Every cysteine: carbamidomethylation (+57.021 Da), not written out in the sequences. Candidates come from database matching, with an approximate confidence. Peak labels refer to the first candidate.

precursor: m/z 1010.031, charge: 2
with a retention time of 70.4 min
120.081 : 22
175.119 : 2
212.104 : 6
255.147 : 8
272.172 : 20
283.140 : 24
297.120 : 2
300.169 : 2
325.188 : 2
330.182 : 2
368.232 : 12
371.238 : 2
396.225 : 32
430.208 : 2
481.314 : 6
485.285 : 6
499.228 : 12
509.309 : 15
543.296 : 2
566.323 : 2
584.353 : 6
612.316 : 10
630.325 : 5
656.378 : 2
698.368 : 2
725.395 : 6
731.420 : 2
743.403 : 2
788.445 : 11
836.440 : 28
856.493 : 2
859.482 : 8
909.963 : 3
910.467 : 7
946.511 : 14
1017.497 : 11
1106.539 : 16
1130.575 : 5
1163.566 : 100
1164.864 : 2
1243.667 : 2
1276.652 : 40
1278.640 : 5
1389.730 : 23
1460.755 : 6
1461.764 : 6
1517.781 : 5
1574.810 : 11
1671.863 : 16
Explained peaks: immonium F at 120.081, y1 at 175.119, PGG internal at 212.104, y2-NH3 at 255.147, y2 at 272.172, PGGA internal at 283.140, b3-H2O at 330.182, y3 at 371.238, PGGAL internal at 396.225, y4 at 485.285, PGGALI internal at 509.309, y5 at 584.353, b7-H2O at 612.316, b7 at 630.325, b8-H2O at 725.395, y6 at 731.420, b8 at 743.403, y7 at 788.445, y17 2+ at 836.440, b9 at 856.493, y8 at 859.482, y18 2+ at 909.963, y9 at 946.511, y10 at 1106.539, y11 at 1163.566, y12 at 1276.652, y13 at 1389.730, y14 at 1460.755, y14 iso1 at 1461.764, y15 at 1517.781, y16 at 1574.810, y17 at 1671.863
Sequences that fit:
1. LSFPGGALIGCSAGFVNVPR: very high, 99%
PTMs: only the fixed ones | Formula: C91H143N25O25S | Theoretical neutral mass: 2018.0408 Da | Cleavages seen: 18 of 19 | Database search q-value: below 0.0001 | Precursor neutral mass: 2018.047 Da | Order not fixed by the main ion series: L1-S2

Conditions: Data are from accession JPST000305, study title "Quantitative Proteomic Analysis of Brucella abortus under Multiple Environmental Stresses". The sample originates from Brucella abortus. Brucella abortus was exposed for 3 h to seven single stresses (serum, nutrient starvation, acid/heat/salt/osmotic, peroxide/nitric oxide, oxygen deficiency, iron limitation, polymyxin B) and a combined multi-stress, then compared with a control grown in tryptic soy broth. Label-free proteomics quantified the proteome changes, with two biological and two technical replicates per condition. Experimental condition: strain: 104-M; material: cells. Proteolysis was carried out with trypsin. Tandem mass spectra were obtained on Q Exactive.